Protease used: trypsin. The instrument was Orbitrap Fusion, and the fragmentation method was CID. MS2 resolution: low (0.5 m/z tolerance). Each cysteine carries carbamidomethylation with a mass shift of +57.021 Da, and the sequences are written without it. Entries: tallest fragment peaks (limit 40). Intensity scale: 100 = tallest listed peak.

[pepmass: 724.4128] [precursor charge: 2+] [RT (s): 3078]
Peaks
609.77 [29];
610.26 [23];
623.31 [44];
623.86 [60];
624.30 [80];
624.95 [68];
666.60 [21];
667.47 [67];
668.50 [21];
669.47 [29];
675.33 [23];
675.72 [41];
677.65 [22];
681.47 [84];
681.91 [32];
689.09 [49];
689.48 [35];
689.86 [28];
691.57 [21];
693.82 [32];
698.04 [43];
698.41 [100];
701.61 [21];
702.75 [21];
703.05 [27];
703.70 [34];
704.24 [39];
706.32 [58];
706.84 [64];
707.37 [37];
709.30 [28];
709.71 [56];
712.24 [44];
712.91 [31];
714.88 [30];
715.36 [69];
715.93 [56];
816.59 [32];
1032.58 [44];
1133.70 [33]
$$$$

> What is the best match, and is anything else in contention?
NSLTTDFPAKLLK (prob. 99%)

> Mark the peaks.
y6 = 669.47; y7 = 816.59; y9 = 1032.58; y10 = 1133.70; y11²⁺ = 623.86; y12²⁺ = 667.47; precursor-H2O²⁺ = 715.36